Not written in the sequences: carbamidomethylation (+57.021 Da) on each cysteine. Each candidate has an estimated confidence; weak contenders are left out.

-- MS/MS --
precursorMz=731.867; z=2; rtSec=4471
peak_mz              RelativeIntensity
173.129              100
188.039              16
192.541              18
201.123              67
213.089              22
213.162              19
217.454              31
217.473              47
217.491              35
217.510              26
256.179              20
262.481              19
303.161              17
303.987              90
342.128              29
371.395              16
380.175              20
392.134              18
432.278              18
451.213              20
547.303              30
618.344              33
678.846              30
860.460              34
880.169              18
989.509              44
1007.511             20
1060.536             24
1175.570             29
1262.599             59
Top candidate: SLSDAEELADLATK
Estimated confidence: very high
Lower-ranked matches: none close
PTMs: none; Chemical formula: C61H103N15O26; Calculated mass: 1461.7199 Da; Explained intensity: 45%; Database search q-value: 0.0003; Source protein: Nucleoside diphosphate kinase (nme3, A0AB13A8P8); Species: Danio rerio; Order not shown by the fragments: S1-L2, E7-L8, L11-K14
Peaks accounted for:
  432.278 y4
  547.303 y5
  618.344 y6
  860.460 y8
  989.509 y9
  1060.536 y10
  1175.570 y11
  1262.599 y12
  201.123 b2
  173.129 a2

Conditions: Sample species: Danio rerio. The sample: material: photoreceptor outer segments (retina); genotype: wild type sibling; time: adult, 5 months; extract: sucrose gradient enriched outer segments. For digestion, trypsin was used. Acquisition details: instrument Q Exactive HF, fragmentation HCD.